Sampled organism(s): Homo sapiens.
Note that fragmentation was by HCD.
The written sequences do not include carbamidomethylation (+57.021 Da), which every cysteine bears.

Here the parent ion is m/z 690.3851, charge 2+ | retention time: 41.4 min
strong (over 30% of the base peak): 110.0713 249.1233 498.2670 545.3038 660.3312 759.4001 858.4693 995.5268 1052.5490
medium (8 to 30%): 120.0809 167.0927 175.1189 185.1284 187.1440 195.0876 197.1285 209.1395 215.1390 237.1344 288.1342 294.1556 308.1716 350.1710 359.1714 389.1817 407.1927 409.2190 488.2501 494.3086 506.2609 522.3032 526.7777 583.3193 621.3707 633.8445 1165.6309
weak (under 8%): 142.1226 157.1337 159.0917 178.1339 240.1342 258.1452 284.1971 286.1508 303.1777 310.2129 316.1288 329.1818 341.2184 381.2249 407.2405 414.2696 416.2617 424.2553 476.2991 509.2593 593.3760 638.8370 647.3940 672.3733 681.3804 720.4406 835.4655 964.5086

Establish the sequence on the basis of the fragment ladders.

A precursor at m/z 690.3851 with charge 2+ means a neutral mass of 1378.756 Da.

y series, reading in from the C-terminus, initial value water plus a proton (19.018):
y1 175.1189: +156.1011 = R
y2 303.1777: +128.0588 = Q
y3 416.2617: +113.0840 = L/I
y4 545.3038: +129.0421 = E
y5 660.3312: +115.0274 = D
y6 759.4001: +99.0689 = V
y7 858.4693: +99.0692 = V
y8 995.5268: +137.0575 = H
y9 1052.5490: +57.0222 = G
y10 1165.6309: +113.0819 = L/I
Beyond the last y ion, up to the whole peptide (MH+): 214.13 = a gap (could be L/I + T, in either order)

b series (read from the N-terminus; start 1.007, a proton):
b2 215.1390: +214.1317 = a gap (could be L/I + T, in either order)
b? 522.3032: +307.1642 = a gap of unknown composition
b? 621.3707: +99.0675 = V
b? 720.4406: +99.0699 = V
b? 835.4655: +115.0249 = D
b? 964.5086: +129.0431 = E
What is left from the last b ion to MH+ less water: 397.24 = a gap of unknown composition

Partial sequence: [214.1317]LGHVVDELQR. L stands for leucine or isoleucine, which have the same mass.

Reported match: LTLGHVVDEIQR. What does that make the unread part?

214.1317 Da is LT, whose residues add up to 214.132.
Calculated mass 1378.757 Da; observed 1378.756 Da.

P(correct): 0.99
Fragment ions: 110.07 -> imm(H); 167.09 -> internal GH-CO; 175.12 -> y1; 187.14 -> a2; 195.09 -> internal GH; 197.13 -> b2-H2O; 209.14 -> internal HV-CO; 215.14 -> b2; 237.13 -> internal HV; 286.15 -> y2-NH3; 294.16 -> internal GHV; 303.18 -> y2; 308.17 -> internal LGH; 310.21 -> b3-H2O; 407.24 -> internal LGHV; 409.22 -> internal TLGH; 416.26 -> y3; 494.31 -> a5; 498.27 -> y8++; 522.30 -> b5; 526.78 -> y9++; 545.30 -> y4; 583.32 -> y10++; 593.38 -> a6; 621.37 -> b6; 633.84 -> y11++; 660.33 -> y5; 681.38 -> p-H2O++; 720.44 -> b7; 759.40 -> y6; 835.47 -> b8; 858.47 -> y7; 964.51 -> b9; 995.53 -> y8; 1052.55 -> y9; 1165.63 -> y10